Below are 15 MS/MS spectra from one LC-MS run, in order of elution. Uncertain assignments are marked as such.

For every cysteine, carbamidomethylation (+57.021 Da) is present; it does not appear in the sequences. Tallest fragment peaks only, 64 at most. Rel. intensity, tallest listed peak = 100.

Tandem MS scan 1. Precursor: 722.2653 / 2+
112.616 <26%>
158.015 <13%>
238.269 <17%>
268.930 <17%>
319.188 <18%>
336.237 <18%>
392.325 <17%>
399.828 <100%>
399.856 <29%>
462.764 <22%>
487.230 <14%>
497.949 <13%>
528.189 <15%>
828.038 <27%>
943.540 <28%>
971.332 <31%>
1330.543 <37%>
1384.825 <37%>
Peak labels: no ion series assigned
Hits: unassigned

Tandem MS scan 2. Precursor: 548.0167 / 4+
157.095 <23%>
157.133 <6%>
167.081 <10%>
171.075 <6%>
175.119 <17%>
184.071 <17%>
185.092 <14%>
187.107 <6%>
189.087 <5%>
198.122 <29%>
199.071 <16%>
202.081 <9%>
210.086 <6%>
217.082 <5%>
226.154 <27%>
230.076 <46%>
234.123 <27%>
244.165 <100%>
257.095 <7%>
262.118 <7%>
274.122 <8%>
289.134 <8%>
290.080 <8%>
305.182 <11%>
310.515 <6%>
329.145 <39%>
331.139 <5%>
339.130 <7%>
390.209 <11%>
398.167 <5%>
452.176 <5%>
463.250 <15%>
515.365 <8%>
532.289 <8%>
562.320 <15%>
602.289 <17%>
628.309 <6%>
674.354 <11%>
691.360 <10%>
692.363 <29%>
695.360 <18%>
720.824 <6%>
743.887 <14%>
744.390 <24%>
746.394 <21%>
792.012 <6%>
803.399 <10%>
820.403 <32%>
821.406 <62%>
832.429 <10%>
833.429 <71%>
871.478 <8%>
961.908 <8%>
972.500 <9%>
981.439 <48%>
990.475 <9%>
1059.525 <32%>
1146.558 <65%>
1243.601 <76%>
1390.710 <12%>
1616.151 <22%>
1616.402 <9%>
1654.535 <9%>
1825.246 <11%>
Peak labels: 244.17 y2, 230.08 b2, 329.15 b3, 226.15 y2-H2O, 744.39 y13²⁺ isotope, 695.36 y12²⁺, 743.89 y13²⁺, 202.08 a2, 532.29 y4
Hits:
  NDVGTSEPSSSTRPIECKPK | 90%

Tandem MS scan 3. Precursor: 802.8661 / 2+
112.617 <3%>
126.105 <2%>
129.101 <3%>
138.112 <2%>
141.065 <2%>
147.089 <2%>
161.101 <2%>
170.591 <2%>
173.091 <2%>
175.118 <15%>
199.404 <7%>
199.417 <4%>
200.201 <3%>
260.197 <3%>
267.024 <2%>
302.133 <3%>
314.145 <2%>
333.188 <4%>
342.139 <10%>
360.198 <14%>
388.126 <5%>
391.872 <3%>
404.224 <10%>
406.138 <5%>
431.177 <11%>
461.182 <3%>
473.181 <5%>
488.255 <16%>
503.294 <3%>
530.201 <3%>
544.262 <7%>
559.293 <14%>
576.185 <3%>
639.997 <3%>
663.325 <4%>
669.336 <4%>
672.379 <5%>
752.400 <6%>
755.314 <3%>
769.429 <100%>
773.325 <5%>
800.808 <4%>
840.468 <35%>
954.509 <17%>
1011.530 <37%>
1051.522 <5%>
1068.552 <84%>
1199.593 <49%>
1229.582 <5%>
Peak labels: 769.43 y7, 1068.55 y11, 1199.59 y12, 1011.53 y10, 840.47 y8, 954.51 y9, 488.26 y4, 175.12 y1, 360.20 y3, 559.29 y5, 342.14 b5-CH4SO, 752.40 y7-NH3, 406.14 b5, 388.13 b5-H2O, 473.18 b6-CH4SO, 1051.52 y11-NH3, 672.38 y6, 530.20 b7-CH4SO, 576.19 b7-H2O, 314.15 internal QGQ
Hits:
  SGGGM(+15.99)MGGNAPLAQGQR | 99%

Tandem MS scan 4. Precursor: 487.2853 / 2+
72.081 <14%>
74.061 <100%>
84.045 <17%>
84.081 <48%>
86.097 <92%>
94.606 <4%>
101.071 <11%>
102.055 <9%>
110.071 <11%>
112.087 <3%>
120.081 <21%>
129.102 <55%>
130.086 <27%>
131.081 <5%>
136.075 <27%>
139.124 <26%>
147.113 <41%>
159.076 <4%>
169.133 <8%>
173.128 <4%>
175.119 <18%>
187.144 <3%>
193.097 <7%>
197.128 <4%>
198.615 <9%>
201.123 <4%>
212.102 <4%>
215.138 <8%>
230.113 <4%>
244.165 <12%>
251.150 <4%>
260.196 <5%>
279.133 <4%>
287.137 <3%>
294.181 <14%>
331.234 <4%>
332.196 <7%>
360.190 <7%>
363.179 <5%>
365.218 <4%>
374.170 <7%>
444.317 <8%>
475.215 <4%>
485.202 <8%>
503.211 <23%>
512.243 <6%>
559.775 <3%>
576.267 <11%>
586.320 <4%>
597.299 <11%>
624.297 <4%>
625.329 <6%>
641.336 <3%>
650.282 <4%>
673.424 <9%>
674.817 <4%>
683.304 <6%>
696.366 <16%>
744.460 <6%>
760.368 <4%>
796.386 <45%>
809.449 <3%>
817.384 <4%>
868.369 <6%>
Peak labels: 74.06 immonium T, 86.10 immonium L/I, 129.10 y1-H2O, 84.08 immonium K-NH3, 147.11 y1, 130.09 y1-NH3, 84.05 immonium Q-NH3, 696.37 b7-H2O, 101.07 a1, 673.42 y6, 444.32 y4, 512.24 b5-H2O, 625.33 b6-H2O, 744.46 y7, 260.20 y2, 230.11 b2, 212.10 b2-H2O, 331.23 y3, 809.45 b8-H2O
Hits:
  QTATQLAIK | 95%

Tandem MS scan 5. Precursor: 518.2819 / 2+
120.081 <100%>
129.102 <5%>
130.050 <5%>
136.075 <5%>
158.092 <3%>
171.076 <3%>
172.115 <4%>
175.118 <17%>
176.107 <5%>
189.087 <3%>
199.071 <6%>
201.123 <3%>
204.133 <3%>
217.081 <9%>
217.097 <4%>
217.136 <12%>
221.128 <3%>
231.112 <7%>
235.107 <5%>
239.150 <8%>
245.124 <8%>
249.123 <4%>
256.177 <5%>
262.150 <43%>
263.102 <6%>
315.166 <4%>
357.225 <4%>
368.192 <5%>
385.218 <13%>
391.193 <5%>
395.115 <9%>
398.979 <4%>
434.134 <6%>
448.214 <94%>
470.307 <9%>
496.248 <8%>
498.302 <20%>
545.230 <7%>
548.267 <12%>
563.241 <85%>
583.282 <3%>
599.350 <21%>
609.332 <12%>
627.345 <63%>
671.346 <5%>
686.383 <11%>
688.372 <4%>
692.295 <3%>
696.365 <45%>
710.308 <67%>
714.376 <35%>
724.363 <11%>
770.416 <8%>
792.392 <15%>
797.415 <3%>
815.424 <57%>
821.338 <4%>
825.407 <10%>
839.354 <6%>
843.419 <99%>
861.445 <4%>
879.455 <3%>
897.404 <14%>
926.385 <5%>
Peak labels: no ion series assigned
Hits: none found
Several fragments fit a peptide of similar m/z: VRELESEFDGESR (3+), giving 175.12 y1, 256.18 b2, 262.15 y2, 385.22 b3, 391.19 y3, 448.21 y4, 498.30 b4, 563.24 y5, 627.35 b5, 710.31 y6, 714.38 b6, 839.35 y7, 843.42 b7, 926.39 y8

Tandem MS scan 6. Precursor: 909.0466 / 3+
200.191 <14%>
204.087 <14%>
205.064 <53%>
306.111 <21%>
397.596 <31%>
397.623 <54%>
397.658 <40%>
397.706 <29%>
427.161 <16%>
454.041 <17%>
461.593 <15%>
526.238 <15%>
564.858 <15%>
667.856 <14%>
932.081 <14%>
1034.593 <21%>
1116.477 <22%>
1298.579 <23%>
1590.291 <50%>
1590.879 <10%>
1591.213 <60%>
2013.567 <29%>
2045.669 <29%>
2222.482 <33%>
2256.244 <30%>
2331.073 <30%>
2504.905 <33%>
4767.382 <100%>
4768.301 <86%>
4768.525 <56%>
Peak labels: 205.06 b2, 1298.58 y12, 306.11 b3
Hits:
  M(+15.99)GTMSSFGPSHFSGPNSSTM(+15.99)QTSSSR | 55%

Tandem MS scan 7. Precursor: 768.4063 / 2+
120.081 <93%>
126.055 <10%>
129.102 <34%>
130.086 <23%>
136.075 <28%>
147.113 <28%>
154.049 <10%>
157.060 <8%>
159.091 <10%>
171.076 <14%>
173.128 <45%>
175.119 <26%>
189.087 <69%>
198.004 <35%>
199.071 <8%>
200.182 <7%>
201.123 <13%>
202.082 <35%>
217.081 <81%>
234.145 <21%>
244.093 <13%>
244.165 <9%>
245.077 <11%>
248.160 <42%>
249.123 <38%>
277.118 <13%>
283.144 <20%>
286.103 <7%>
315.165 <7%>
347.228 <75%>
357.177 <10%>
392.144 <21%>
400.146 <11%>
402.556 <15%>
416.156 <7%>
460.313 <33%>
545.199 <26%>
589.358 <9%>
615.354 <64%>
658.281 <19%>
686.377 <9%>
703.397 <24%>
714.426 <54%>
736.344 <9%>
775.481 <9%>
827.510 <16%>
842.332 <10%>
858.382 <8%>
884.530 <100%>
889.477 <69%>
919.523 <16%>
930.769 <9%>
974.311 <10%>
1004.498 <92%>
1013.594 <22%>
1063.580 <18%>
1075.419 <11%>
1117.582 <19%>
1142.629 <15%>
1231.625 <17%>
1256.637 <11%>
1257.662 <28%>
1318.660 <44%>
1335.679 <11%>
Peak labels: no ion series assigned
Hits: unassigned
Several fragments fit a peptide of similar m/z: SESNLDWNEIVTK (2+), giving 147.11 y1, 217.08 b2, 248.16 y2, 347.23 y3, 460.31 y4, 589.36 y5, 703.40 y6, 889.48 y7, 1004.50 y8, 1117.58 y9, 1231.63 y10, 1318.66 y11

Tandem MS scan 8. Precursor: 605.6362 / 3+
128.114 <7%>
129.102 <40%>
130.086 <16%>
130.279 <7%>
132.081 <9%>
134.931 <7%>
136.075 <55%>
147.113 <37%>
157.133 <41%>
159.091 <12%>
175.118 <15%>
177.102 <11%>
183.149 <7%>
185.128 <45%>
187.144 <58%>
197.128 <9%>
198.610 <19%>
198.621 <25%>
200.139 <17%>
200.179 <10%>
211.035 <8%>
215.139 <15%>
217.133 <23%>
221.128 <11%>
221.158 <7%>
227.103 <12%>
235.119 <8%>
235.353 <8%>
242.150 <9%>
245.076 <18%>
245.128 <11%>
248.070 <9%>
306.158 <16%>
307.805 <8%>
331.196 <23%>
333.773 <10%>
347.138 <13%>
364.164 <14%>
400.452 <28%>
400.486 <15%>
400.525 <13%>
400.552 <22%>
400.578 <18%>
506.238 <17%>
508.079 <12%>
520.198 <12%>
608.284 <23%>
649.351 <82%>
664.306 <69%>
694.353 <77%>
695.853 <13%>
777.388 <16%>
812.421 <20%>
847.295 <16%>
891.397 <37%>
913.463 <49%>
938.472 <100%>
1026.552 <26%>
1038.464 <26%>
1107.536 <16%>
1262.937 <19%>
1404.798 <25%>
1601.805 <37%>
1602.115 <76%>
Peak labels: no ion series assigned
Hits: unidentified

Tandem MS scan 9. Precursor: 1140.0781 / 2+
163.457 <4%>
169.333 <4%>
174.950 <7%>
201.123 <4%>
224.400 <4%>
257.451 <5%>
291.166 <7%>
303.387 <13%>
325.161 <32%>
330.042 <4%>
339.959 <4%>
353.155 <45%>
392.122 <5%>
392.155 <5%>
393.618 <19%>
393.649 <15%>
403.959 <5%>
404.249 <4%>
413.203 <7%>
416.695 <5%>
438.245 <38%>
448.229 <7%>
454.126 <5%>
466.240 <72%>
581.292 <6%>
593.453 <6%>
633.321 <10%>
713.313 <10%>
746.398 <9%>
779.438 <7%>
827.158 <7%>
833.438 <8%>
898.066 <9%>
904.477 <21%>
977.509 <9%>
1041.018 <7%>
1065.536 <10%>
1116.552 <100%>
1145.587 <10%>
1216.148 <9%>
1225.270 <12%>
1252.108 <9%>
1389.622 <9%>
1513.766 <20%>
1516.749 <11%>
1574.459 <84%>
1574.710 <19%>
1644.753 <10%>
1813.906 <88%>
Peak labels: 1116.55 y12, 1813.91 y19, 466.24 b5, 353.16 b4, 438.25 a5, 325.16 a4, 904.48 y10, 1516.75 y16, 1145.59 b12-H2O, 633.32 y7, 977.51 b10, 746.40 y8, 833.44 y9, 448.23 b5-H2O, 413.20 internal PTVD, 291.17 y3, 404.25 y4, 201.12 internal TV
Hits:
  ASGHLPTVDVSVPDASLGGDLSGK | 90%

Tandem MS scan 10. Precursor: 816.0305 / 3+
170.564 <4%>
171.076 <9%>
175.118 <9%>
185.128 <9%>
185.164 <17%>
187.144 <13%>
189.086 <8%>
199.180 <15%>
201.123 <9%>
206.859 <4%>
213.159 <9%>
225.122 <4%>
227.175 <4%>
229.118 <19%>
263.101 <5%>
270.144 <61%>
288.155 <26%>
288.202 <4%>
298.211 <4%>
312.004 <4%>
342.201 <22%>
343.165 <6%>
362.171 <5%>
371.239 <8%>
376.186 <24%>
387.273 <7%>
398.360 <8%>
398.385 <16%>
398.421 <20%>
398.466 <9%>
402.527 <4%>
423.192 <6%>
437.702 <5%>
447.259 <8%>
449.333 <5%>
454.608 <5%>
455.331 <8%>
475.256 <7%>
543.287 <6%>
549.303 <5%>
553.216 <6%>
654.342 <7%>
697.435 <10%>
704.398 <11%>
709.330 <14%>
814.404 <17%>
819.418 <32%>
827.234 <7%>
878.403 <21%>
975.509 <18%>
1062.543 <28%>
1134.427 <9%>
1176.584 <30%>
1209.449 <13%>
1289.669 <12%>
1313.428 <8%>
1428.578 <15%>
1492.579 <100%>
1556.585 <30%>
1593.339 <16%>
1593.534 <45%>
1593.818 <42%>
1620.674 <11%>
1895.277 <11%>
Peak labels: 270.14 b3-H2O, 1556.59 y13, 288.16 b3, 1209.45 y11-CH4SO, 171.08 b2-H2O, 189.09 b2, 423.19 y3
Hits:
  STVIFDVKPWGDDTDM(+15.99)AEM(+15.99)EK | 60%
Likely also present: ILDLNSGVDTSEVIR (2+), giving 175.12 y1, 227.18 b2, 288.20 y2, 342.20 b3, 387.27 y3, 704.40 y6, 819.42 y7, 975.51 y9, 1062.54 y10, 1176.58 y11, 1289.67 y12

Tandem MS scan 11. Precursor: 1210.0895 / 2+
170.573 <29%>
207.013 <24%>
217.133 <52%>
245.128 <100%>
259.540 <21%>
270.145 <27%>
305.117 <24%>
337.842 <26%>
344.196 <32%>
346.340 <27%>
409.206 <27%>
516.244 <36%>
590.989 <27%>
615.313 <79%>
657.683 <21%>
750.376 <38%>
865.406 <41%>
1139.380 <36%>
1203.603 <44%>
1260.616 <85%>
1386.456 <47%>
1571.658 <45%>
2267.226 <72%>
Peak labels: 1260.62 y11, 615.31 b6, 1203.60 y10, 865.41 y7, 750.38 y6, 516.24 b5, 344.20 internal PFV, 409.21 y3
Hits:
  VGDPFVSDTIQGPQIDNVQFDK | 90%

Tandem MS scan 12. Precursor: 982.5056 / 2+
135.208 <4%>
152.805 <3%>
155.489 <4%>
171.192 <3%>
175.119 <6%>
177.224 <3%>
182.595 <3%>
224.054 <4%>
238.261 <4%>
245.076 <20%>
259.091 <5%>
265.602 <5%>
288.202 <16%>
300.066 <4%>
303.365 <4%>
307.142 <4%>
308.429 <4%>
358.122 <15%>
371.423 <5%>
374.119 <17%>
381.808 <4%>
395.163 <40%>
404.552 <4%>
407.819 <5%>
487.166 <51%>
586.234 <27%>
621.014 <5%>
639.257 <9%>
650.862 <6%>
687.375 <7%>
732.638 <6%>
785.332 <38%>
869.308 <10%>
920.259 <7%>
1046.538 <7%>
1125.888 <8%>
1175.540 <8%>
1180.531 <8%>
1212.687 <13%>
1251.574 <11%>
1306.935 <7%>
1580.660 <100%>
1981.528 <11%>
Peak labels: 288.20 y2, 1212.69 y11, 687.38 y6, 175.12 y1
Hits:
  FYDPTQGEILIQGVDLR | 50%

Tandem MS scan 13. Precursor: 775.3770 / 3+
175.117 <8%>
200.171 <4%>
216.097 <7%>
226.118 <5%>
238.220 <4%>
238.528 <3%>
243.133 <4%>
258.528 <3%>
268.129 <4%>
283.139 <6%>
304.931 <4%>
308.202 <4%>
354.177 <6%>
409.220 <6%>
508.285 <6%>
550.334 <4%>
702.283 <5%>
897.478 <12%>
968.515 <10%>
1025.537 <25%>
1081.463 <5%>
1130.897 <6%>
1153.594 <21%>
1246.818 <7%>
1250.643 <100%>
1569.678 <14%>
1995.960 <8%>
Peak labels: 1250.64 y12, 1025.54 y9, 1153.59 y11, 897.48 y7, 968.52 y8, 175.12 y1, 216.10 b2, 409.22 y3, 508.29 y4, 354.18 internal PGAGA, 283.14 internal PGAG, 226.12 internal PGA, 243.13 internal LE
Hits:
  NTLEDECVIPGAGAFELVAYR | 99%

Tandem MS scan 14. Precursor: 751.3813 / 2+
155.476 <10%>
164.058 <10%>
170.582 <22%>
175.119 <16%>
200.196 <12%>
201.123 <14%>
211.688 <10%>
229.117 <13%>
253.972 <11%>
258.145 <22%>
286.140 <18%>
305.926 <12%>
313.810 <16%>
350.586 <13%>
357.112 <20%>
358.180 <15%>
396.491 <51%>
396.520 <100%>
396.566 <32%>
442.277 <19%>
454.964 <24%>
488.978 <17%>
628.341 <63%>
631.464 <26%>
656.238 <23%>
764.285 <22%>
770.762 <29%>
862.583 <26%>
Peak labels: no ion series assigned
Hits: not identified

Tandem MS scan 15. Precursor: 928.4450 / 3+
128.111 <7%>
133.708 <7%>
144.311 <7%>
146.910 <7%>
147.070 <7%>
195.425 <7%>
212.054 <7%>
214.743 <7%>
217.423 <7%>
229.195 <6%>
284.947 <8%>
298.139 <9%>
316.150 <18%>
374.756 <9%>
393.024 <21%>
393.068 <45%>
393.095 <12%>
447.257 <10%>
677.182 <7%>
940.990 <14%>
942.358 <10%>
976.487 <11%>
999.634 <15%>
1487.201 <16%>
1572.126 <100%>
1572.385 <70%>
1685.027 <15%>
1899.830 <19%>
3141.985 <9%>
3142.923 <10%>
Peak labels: no ion series assigned
Hits: no reliable match

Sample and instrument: The sample was obtained from Schistosoma mansoni. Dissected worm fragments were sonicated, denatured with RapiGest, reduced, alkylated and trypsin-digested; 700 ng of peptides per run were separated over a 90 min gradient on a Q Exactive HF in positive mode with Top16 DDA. Sample details: material: esophageal fragment of adult worm; time: adult, 45 days after mouse infection. The proteins underwent trypsin digestion. These spectra were measured on Q Exactive HF.